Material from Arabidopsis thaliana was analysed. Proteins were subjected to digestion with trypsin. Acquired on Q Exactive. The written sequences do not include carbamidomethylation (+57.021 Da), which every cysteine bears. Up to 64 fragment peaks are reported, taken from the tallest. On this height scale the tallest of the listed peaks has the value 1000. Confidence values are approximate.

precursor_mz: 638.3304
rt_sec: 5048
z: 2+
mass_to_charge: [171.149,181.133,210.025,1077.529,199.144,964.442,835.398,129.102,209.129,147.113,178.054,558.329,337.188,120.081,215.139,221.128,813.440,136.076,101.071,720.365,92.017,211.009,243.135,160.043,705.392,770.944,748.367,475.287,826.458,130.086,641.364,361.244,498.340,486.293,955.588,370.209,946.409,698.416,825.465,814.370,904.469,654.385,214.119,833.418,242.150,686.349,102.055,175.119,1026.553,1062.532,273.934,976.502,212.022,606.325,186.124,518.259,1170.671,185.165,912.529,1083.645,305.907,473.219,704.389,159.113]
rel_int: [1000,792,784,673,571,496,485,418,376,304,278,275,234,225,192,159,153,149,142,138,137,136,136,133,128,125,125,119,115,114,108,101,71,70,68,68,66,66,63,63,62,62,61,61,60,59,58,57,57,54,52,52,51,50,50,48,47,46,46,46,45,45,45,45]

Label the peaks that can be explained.
147.113 -> y1 +K, 361.244 -> y3 +LT, 475.287 -> y4 +N, 606.325 -> y5 +M, 720.365 -> y6 +N, 835.398 -> y7 +D, 964.442 -> y8 +E, 1077.529 -> y9 +L, 199.144 -> b2 +VV, 129.102 -> y1-H2O, 130.086 -> y1-NH3, 181.133 -> b2-H2O, 171.149 -> a2, 215.139 -> LT internal, 243.135 -> LE internal, 473.219 -> NMNL internal, 102.055 -> imm(E)

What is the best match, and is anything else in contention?
VVLEDNMNLTK
Confidence in the match: good, 90%

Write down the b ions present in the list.
b2.

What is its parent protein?
(thale cress) hypothetical protein (At1g16520, A0A178W1A5), residues 85 to 95.

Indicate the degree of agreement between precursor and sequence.
The m/z should be 638.3343 in theory, so the error is -6.1 ppm.

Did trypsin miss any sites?
None.